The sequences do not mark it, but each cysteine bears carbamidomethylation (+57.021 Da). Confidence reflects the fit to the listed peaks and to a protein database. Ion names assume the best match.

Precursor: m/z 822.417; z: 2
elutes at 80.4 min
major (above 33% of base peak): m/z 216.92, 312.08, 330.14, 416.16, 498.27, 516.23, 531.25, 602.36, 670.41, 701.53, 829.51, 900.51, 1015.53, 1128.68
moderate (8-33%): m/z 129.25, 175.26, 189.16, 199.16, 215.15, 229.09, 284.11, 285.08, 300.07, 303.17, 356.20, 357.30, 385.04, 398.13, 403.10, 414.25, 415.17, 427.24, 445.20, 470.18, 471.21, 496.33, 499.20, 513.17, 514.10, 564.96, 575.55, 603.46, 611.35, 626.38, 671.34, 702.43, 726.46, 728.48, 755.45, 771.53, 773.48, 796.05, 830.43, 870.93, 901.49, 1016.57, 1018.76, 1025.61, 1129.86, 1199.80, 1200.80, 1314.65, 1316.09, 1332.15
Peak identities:
- y1, 175.26
- y2, 303.17
- y3, 416.16
- y4, 531.25
- y5, 602.36
- y6, 701.53
- y7, 829.51
- y7^2+, 415.17
- y8, 900.51
- y9, 1015.53
- y10, 1128.68
- y10^2+, 564.96
- y11, 1199.80
- y12, 1314.65
- b2, 216.92
- b3, 330.14
- b4, 445.20
- b5, 516.23
- y2-H2O, 285.08
- b2-H2O, 199.16
- b3-H2O, 312.08
- b4-H2O, 427.24
- b5-H2O, 498.27
- b6-H2O, 611.35
- a2, 189.16
- b5-H2O M+1, 499.20
- y5 M+1, 603.46
- y6 M+1, 702.43
- y7 M+1, 830.43
- y8 M+1, 901.49
- y9 M+1, 1016.57
- y10 M+1, 1129.86
- y11 M+1, 1200.80
What it could be:
- DTLDALDAQVADLQR: 0.99
PTMs: none | Explained intensity: 71% | Backbone bonds with an ion: 13 of 14 | Taxon: Methylorubrum extorquens | Neutral mass: 1642.819 Da | Residues whose order the peaks leave open: D1-T2

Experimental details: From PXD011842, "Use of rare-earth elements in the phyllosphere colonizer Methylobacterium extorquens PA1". The specimen is from Methylorubrum extorquens PA1. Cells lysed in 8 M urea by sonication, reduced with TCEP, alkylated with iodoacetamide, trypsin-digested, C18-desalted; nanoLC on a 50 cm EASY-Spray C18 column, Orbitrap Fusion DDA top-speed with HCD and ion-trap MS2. Sample conditions: strain: PA1; material: bacterial cells. Proteolysis was carried out with trypsin. Fragmentation by HCD; spectra measured on Orbitrap Fusion. Fragment tolerance: 0.5 m/z.